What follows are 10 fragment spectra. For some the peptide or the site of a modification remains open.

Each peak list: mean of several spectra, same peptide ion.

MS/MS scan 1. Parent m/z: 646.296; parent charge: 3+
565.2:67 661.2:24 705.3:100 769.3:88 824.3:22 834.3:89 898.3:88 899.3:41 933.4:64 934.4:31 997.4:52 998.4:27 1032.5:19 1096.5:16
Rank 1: SSENFLYVVEGM(+15.99)QFDR
Conf.: fairly high
Order not fixed by the main ion series: S1-Y7, G11-R16
What each peak is: 565.2 = y4+ or b5+, 661.2 = b6-NH3+, 769.3 = y6+, 824.3 = b14++ or b7-NH3+, 898.3 = y7+, 899.3 = y7+ M+1, 997.4 = y8+, 998.4 = y8+ M+1, 1096.5 = y9+

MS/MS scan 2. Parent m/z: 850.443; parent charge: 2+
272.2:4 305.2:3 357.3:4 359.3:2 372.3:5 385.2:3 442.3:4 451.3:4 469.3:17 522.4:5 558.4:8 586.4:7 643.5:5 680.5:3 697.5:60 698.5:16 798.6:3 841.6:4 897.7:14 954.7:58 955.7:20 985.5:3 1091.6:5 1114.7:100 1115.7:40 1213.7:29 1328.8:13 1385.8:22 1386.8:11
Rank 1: SGGLGDVC(+57.02)GSLPVALAAR
Conf.: fairly high
Order not fixed by the main ion series: S1-L4, S10-L11, P12-R18
What each peak is: 372.3 = b5+, 469.3 = b6-H2O+, 558.4 = a7+, 586.4 = b7+, 680.5 = y7-NH3+, 697.5 = y7+, 698.5 = y7+ M+1, 841.6 = precursor-H2O++, 897.7 = y9+, 954.7 = y10+, 955.7 = y10+ M+1, 985.5 = b11-H2O+, 1114.7 = y11+, 1115.7 = y11+ M+1, 1213.7 = y12+, 1328.8 = y13+, 1385.8 = y14+, 1386.8 = y14+ M+1

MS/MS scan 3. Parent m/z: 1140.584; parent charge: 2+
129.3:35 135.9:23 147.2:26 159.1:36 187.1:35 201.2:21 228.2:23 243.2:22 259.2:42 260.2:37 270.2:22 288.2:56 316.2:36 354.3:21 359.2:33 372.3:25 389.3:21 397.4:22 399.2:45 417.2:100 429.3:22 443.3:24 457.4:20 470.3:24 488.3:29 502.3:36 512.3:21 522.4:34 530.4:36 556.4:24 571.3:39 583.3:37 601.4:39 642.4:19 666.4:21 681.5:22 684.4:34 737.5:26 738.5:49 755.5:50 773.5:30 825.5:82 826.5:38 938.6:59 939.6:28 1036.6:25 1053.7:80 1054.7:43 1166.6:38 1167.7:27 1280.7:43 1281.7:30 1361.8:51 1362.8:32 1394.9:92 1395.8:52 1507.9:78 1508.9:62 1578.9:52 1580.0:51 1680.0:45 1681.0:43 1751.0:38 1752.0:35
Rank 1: TGEEIATALNNIDISSEYVLK
Conf.: high
Order not fixed by the main ion series: T1-G2, S16-E17, V19-L20
What each peak is: 147.2 = y1+, 159.1 = b2+, 243.2 = y2-NH3+, 270.2 = b3-H2O+, 288.2 = b3+, 359.2 = y3+, 389.3 = a4+, 399.2 = b4-H2O+, 417.2 = b4+, 502.3 = a5+, 512.3 = b5-H2O+, 522.4 = y4+, 530.4 = b5+, 583.3 = b6-H2O+, 601.4 = b6+, 684.4 = b7-H2O+, 738.5 = y6+, 755.5 = b8-H2O+, 773.5 = b8+, 825.5 = y7+, 826.5 = y7+ M+1, 938.6 = y8+, 939.6 = y8+ M+1, 1036.6 = y9-NH3+, 1053.7 = y9+, 1054.7 = y9+ M+1, 1166.6 = y10+, 1167.7 = y10+ M+1, 1280.7 = y11+, 1281.7 = y11+ M+1, 1394.9 = y12+, 1395.8 = y12+ M+1, 1507.9 = y13+, 1508.9 = y13+ M+1, 1578.9 = y14+, 1580.0 = y14+ M+1, 1680.0 = y15+, 1681.0 = y15+ M+1, 1751.0 = y16+, 1752.0 = y16+ M+1

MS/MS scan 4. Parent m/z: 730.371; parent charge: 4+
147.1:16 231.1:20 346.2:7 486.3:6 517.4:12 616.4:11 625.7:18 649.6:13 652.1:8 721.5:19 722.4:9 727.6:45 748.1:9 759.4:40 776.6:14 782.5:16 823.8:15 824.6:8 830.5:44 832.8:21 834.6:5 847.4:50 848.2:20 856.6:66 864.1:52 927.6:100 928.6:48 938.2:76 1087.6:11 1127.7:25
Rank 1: RNDEEDAKEELYSLVTVAEIPAEGLK
Conf.: fairly high
Order not fixed by the main ion series: R1-D6, K8-V15, T16-V17, I20-P21, A22-L25
What each peak is: 147.1 = y1+, 517.4 = y5+, 616.4 = a5+, 727.6 = y7+, 759.4 = b6+, 830.5 = b7+, 856.6 = y8+, 927.6 = y9+, 928.6 = y9+ M+1, 938.2 = b16-H2O++, 1087.6 = b9+ or b19-H2O++, 1127.7 = y11+

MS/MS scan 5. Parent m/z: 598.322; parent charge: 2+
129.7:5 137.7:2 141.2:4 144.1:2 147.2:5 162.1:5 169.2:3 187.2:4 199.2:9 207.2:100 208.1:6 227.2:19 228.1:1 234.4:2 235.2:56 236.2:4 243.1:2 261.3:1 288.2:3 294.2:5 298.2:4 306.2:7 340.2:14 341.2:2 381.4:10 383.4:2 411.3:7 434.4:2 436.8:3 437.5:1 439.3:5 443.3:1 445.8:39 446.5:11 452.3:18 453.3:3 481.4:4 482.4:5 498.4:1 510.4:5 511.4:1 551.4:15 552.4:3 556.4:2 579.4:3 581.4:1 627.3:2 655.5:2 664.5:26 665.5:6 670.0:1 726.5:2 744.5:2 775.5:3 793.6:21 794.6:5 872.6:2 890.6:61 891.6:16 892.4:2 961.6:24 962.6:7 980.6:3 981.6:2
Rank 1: SFAPELVASFK
Conf.: high
Order not fixed by the main ion series: S1-F2
What each peak is: 147.2 = y1+, 207.2 = a2+, 235.2 = b2+, 288.2 = b3-H2O+, 294.2 = y2+, 306.2 = b3+, 381.4 = y3+, 445.8 = y8++, 452.3 = y4+, 453.3 = y4+ M+1, 481.4 = y9++, 551.4 = y5+, 552.4 = y5+ M+1, 664.5 = y6+, 665.5 = y6+ M+1, 726.5 = b7-H2O+, 744.5 = b7+, 775.5 = y7-H2O+, 793.6 = y7+, 794.6 = y7+ M+1, 872.6 = y8-H2O+, 890.6 = y8+, 891.6 = y8+ M+1, 961.6 = y9+, 962.6 = y9+ M+1

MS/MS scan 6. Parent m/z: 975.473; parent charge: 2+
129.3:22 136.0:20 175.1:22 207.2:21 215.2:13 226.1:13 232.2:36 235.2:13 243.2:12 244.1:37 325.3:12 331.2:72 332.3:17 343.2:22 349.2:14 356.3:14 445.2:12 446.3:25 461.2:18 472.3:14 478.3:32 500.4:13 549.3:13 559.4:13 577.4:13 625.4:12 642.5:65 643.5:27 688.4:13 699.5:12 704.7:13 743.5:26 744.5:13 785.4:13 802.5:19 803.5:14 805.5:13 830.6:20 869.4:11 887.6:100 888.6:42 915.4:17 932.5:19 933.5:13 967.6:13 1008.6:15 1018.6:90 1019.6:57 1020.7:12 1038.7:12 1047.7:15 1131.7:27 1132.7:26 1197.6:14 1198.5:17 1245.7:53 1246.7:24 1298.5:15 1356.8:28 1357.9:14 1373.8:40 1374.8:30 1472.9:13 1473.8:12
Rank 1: SFNEVQNLMGSTPVDVGR
Conf.: high
Order not fixed by the main ion series: S1-F2, P13-V14, D15-V16
What each peak is: 175.1 = y1+, 207.2 = a2+, 215.2 = y2-NH3+, 232.2 = y2+, 235.2 = b2+, 331.2 = y3+ or b3-H2O+, 349.2 = b3+, 446.3 = y4+, 461.2 = b4-NH3+, 478.3 = b4+, 549.3 = a5+, 559.4 = b5-H2O+, 577.4 = b5+, 625.4 = y6-NH3+, 642.5 = y6+, 643.5 = y6+ M+1, 688.4 = b6-NH3+, 743.5 = y7+, 744.5 = y7+ M+1, 802.5 = b7-NH3+, 830.6 = y8+, 887.6 = y9+, 888.6 = y9+ M+1, 915.4 = b8-NH3+, 932.5 = b8+, 933.5 = b8+ M+1, 1018.6 = y10+, 1019.6 = y10+ M+1, 1131.7 = y11+, 1245.7 = y12+, 1246.7 = y12+ M+1, 1373.8 = y13+, 1374.8 = y13+ M+1, 1472.9 = y14+, 1473.8 = y14+ M+1

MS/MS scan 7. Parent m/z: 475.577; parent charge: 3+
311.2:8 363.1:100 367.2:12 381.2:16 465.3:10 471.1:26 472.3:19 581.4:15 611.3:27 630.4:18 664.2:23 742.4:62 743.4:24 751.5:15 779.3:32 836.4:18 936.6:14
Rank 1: VAFDHLEHISEK
Conf.: low
What each peak is: 311.2 = b8-H2O+++, 363.1 = y3+, 742.4 = y6+, 743.4 = y6+ M+1

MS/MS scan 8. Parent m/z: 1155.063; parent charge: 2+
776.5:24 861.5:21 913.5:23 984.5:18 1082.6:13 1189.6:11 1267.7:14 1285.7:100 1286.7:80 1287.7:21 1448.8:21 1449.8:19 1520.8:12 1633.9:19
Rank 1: SAFLSAVNAYPGFAHGGTEVEGK
Conf.: fairly high
From protein: Endochitinase A (CHIA, P29022)
Protein's organism: Zea mays
Order not fixed by the main ion series: S1-V7, N8-A9, P11-F13, G16-K23
What each peak is: 776.5 = y8+, 861.5 = b9+, 913.5 = y9+, 984.5 = y10+, 1267.7 = y13-H2O+, 1285.7 = y13+, 1286.7 = y13+ M+1, 1448.8 = y14+, 1449.8 = y14+ M+1, 1633.9 = y16+

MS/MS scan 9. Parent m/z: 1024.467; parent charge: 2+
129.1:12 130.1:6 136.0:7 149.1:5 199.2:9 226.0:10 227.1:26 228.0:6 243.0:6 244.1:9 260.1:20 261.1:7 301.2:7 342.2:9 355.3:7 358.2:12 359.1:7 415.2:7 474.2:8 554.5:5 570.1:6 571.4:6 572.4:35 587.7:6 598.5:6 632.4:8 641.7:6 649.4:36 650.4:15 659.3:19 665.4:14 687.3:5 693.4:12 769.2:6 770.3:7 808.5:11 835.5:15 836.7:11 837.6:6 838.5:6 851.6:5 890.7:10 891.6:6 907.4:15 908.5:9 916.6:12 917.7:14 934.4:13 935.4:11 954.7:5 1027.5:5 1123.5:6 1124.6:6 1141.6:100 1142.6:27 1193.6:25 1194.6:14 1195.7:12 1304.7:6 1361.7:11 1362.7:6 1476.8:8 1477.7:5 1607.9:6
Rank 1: VDPEMDGYPQEQSPLTNK
Conf.: high
Order not fixed by the main ion series: V1-D2, P3-E4, P9-Q10, E11-S13, P14-K18
What each peak is: 129.1 = y1-H2O+, 136.0 = immonium Y, 244.1 = y2-NH3+, 571.4 = y10++, 572.4 = y5+, 659.3 = a6+ or y6+, 687.3 = b6+, 770.3 = y7-NH3+, 907.4 = b8+, 908.5 = b8+ M+1, 916.6 = y8+, 917.7 = y16++, 1027.5 = y9-NH3+, 1124.6 = y10-NH3+, 1141.6 = y10+, 1142.6 = y10+ M+1, 1304.7 = y11+, 1361.7 = y12+, 1362.7 = y12+ M+1, 1476.8 = y13+, 1477.7 = y13+ M+1, 1607.9 = y14+

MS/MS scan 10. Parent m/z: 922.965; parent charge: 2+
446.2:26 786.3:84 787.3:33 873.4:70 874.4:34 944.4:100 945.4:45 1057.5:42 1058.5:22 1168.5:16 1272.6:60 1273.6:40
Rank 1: SISADVSQIASPQDAEVK
Conf.: fairly high
Order not fixed by the main ion series: S1-V6, S7-Q8, P12-D14, A15-K18
What each peak is: 446.2 = y4+, 786.3 = y7+, 787.3 = y7+ M+1, 873.4 = y8+, 874.4 = y8+ M+1, 944.4 = y9+, 945.4 = y9+ M+1, 1057.5 = y10+, 1058.5 = y10+ M+1, 1168.5 = y11-NH3+, 1272.6 = y12+, 1273.6 = y12+ M+1

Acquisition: The specimen is from Zea mays. The technique used to fragment the peptides was HCD. Low-resolution MS/MS; allow 0.5 m/z on fragment masses.